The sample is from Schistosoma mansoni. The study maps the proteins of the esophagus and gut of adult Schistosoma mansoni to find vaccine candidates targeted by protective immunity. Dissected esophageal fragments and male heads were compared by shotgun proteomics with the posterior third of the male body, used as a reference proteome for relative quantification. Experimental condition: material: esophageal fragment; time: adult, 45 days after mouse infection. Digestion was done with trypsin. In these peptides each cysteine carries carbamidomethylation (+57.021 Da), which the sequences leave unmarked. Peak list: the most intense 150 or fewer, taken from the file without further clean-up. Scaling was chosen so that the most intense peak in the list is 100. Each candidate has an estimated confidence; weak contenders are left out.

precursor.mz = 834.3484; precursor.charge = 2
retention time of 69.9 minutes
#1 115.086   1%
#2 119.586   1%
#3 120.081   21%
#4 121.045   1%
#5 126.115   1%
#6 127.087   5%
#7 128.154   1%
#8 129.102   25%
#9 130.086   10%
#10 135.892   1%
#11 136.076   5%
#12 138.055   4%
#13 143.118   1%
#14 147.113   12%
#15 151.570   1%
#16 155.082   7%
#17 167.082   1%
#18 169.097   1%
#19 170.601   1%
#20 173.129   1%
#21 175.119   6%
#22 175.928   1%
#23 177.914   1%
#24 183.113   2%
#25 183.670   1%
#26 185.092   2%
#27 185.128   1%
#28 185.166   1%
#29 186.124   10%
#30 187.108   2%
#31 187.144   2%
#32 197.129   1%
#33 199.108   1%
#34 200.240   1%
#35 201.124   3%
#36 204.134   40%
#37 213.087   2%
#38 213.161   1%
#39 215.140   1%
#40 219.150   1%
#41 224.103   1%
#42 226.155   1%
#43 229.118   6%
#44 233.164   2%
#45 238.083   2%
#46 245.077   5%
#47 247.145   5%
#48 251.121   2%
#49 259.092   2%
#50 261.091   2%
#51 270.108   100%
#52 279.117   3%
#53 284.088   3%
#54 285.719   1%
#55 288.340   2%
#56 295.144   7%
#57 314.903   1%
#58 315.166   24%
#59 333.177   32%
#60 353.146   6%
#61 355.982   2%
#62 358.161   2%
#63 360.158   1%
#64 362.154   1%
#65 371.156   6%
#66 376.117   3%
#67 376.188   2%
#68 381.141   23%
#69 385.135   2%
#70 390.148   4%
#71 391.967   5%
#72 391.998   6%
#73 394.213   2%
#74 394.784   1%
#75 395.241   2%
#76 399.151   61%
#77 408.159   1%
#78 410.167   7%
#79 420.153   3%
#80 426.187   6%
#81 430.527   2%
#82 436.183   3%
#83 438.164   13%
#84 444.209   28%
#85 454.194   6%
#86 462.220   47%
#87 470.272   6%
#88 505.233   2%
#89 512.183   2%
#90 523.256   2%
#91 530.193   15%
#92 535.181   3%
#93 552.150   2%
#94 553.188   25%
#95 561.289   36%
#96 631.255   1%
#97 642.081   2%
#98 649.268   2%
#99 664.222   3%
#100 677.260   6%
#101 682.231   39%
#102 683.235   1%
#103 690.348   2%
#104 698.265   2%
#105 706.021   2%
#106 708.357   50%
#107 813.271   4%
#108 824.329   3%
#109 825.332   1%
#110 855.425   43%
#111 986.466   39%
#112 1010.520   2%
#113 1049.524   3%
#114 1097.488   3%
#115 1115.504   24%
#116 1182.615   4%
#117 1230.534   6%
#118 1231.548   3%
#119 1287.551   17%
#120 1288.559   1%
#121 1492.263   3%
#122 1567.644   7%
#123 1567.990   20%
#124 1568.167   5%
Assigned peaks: 270.11 [int. GDP], 399.15 [int. PGDE], 708.36 [y6], 462.22 [y4], 855.43 [y7], 204.13 [y2], 682.23 [b7], 986.47 [y8], 561.29 [y5], 333.18 [y3], 444.21 [y4-H2O], 553.19 [b6], 129.10 [y1-H2O], 1115.50 [y9], 315.17 [y3-H2O], 381.14 [b4], 120.08 [Imm-F], 1287.55 [y11], 530.19 [int. PGDEM], 438.16 [b5], 147.11 [y1], 186.12 [y2-H2O], 130.09 [y1-NH3], 155.08 [int. PG], 410.17 [a5], 295.14 [int. FF], 677.26 [int. PGDEMF], 229.12 [int. VE], 1230.53 [y10], 353.15 [a4], 426.19 [int. MFF], 127.09 [int. PG-CO], 245.08 [int. DE], 247.15 [int. FV], 390.15 [int. EMF-H2O], 813.27 [b8], 1231.55 [y10 M+1], 664.22 [b7-H2O], 279.12 [int. MF], 284.09 [b3], 376.12 [int. DEM], 1097.49 [y9-H2O], 420.15 [b5-H2O], 201.12 [int. VE-CO], 535.18 [b6-H2O], 523.26 [int. FFVE], 185.09 [int. DP-CO], 394.21 [int. FFV], 385.14 [int. DPGD], 505.23 [int. FVEE], 358.16 [int. VEE], 187.11 [y2-NH3], 690.35 [y6-H2O], 261.09 [int. EM], 213.09 [int. DP], 376.19 [int. FVE], 259.09 [int. EE], 251.12 [int. MF-CO], 219.15 [int. FV-CO], 408.16 [int. EMF], 1288.56 [y11 M+1], 683.24 [b7 M+1]
Peptide: (pyro)-QGDPGDEMFFVEEGK (0.99)
Calculated monoisotopic mass: 1666.6821 Da
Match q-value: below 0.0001
Protein: cAMP-dependent protein kinase type II regulatory subunit (G4LV34)
Species: Schistosoma mansoni
Measured neutral mass: 1666.682 Da